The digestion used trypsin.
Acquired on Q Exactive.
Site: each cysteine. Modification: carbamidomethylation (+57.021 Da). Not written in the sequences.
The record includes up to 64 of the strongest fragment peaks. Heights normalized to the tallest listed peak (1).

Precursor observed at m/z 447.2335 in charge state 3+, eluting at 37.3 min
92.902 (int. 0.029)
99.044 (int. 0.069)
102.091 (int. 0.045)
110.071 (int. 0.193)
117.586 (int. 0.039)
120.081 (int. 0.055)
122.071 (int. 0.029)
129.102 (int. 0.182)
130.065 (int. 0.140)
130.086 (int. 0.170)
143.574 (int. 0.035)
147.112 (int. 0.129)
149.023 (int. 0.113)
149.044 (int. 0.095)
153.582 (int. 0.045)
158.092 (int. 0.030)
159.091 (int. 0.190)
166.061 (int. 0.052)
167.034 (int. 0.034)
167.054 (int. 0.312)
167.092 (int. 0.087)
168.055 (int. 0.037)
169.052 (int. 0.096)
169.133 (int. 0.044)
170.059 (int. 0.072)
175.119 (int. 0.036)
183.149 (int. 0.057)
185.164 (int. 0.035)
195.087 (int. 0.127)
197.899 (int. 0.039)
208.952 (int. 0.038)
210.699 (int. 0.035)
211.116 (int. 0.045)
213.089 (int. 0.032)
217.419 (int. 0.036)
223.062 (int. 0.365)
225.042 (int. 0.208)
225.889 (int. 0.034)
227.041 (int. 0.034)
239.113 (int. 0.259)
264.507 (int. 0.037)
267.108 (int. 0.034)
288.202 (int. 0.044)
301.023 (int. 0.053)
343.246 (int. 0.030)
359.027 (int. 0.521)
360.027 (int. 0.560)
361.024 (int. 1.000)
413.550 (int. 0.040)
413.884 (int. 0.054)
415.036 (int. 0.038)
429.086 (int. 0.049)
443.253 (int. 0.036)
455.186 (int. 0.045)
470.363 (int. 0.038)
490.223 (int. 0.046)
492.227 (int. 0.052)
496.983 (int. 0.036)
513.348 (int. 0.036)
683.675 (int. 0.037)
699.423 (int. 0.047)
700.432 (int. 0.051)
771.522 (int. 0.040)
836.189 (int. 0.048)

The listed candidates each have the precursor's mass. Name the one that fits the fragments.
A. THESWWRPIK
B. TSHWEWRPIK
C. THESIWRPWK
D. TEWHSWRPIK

Final answer: A, THESWWRPIK. Ion types: b and y; matched: 7 for A, 4 for B, 4 for C and 4 for D.

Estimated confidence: 99%
Peak identities: y1 147.112 | y4 513.348 | y5 699.423 | y6^2 443.253 | y9^3 413.550 | b2 239.113 | b4 455.186 | b7^2 492.227 | y1-H2O 129.102 | y1-NH3 130.086 | a2 211.116 | immonium H 110.071 | immonium W 159.091 | y9^3+i 413.884